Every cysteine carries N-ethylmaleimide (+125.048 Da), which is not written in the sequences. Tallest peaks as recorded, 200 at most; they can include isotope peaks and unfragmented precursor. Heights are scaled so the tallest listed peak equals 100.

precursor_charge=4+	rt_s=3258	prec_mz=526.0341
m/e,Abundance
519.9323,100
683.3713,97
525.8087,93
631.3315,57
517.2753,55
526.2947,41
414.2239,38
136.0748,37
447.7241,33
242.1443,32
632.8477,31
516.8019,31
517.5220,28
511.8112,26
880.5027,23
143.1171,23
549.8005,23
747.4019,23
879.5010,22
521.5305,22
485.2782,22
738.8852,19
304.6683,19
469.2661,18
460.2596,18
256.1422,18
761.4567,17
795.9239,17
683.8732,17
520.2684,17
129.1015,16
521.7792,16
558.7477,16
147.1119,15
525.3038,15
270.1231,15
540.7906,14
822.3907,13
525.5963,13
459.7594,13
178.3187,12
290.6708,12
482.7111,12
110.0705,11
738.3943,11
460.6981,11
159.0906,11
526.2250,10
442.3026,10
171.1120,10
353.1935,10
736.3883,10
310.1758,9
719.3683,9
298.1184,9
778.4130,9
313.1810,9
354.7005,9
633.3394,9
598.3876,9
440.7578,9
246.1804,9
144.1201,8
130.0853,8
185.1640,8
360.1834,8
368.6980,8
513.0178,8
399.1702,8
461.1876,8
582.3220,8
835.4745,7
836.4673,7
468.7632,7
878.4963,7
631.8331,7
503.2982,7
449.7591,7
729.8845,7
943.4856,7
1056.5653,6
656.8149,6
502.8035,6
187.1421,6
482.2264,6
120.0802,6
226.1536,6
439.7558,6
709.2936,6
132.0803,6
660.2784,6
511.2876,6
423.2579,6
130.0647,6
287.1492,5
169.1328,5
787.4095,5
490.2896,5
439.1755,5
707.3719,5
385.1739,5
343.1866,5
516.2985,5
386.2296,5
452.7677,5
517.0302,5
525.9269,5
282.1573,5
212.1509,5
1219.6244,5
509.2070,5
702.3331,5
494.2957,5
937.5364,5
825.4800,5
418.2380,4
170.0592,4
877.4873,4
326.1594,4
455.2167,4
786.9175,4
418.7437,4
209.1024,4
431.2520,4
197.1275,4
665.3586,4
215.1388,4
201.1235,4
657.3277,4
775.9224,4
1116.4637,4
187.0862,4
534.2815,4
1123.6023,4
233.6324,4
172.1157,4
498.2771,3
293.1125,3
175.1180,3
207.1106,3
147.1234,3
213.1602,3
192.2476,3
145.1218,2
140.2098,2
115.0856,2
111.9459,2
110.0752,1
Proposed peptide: WRAPPQTTIRDDIQLYK
Chance of being right: 0.99
Molecular formula: C95H149N27O27
Calculated monoisotopic mass: 2100.1116 Da
Bond coverage: 11 of 16
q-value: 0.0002
Source protein: Protoheme IX farnesyltransferase, mitochondrial (FGENESH: predicted gene_15.41, A0A0K3CML4)
Species: Rhodotorula toruloides
Measured neutral mass: 2100.107 Da
Residues the ladder does not order: W1-R2, I9-D12, I13-Q14
Ion assignments: y1-H2O = 129.1015, y1-NH3 = 130.0853, imm Y = 136.0748, y1 = 147.1119, imm W = 159.0906, b4^2 = 256.1422, b5^2 = 304.6683, y2 = 310.1758, b2-NH3 = 326.1594, b2 = 343.1866, b6-NH3^2 = 360.1834, b6^2 = 368.6980, a3 = 386.2296, b3 = 414.2239, y3 = 423.2579, b9-H2O^2 = 517.2753, precursor-H2O^4 = 521.5305, precursor-NH3^4 = 521.7792, y9^2 = 582.3220, y10^2 = 632.8477, y11^2 = 683.3713, y11^2 13C = 683.8732, b12^2 = 719.3683, b6 = 736.3883, y12-H2O^2 = 738.3943, y12-NH3^2 = 738.8852, y12^2 = 747.4019, y13-H2O^2 = 786.9175, y13-NH3^2 = 787.4095, y13^2 = 795.9239

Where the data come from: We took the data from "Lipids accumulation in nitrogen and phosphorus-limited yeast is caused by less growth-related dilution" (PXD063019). Species listed for the study: Yarrowia lipolytica and Rhodotorula toruloides. Sample details: strain: IFO0880; material: cells; method: label-free data-dependent acquisition, Orbitrap Fusion Lumos. Cleaved with trypsin. For these spectra the fragmentation method was HCD.